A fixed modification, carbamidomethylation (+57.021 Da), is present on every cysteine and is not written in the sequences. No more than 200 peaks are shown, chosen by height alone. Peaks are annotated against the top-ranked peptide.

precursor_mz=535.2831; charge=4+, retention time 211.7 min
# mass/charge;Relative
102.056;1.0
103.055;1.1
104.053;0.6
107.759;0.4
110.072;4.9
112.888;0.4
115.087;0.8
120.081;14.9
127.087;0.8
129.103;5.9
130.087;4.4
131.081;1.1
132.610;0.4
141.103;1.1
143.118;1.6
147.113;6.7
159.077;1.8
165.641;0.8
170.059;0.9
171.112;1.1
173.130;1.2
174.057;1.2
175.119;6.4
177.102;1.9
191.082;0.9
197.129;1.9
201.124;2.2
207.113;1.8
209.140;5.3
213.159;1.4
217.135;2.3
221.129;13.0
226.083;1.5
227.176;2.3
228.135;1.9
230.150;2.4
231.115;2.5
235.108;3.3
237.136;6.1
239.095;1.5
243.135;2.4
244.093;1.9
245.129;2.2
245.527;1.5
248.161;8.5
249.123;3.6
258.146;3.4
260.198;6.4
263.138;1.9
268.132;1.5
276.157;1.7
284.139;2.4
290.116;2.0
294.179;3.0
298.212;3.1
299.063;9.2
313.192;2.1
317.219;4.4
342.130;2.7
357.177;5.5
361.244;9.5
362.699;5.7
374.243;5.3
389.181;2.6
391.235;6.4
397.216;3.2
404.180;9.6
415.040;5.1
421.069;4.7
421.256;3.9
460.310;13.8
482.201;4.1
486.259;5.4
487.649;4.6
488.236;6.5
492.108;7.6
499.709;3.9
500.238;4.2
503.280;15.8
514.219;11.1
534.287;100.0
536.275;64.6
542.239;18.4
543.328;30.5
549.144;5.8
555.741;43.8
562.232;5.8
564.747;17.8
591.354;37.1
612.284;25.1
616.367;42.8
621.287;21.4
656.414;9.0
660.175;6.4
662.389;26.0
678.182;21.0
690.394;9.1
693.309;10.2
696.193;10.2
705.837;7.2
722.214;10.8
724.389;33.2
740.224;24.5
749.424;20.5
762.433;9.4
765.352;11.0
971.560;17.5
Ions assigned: 147.113 = y1 +K | 260.198 = y2 +L | 374.243 = y3 +N | 503.280 = y4 +E | 616.367 = y5 +L | 237.136 = b2 +HV | 514.219 = b9^2 | 564.747 = b10^2 +T | 621.287 = b11^2 +L | 129.103 = y1-H2O | 130.087 = y1-NH3 | 486.259 = y4-NH3 | 243.135 = y4-H2O^2 | 555.741 = b10-H2O^2 | 612.284 = b11-H2O^2 | 209.140 = a2 | 298.212 = int. ALL | 357.177 = int. LEN | 102.056 = immonium E | 110.072 = immonium H | 120.081 = immonium F
Suggested sequence: HVFW[Dioxidation]GSGSHTLPALLENLK
Confidence: favoured, 80%
Other contenders: something unlisted (outside chance, 20%)

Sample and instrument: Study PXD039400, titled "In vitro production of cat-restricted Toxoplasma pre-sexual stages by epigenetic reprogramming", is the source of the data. Species in the dataset: Homo sapiens and Toxoplasma gondii RH. Experimental condition: strain: RH AP2XII-1 mAID / AP2XI-2 mAID; material: infected human foreskin fibroblast cells; genotype: AP2XII-1 and AP2XI-2 conditional double knockdown (auxin-inducible degron); treatment: indole-3-acetic acid (AP2 depletion); time: 48 h; medium: DMEM with 10% fetal bovine serum. The sample was digested using trypsin. Recorded on Q Exactive HF.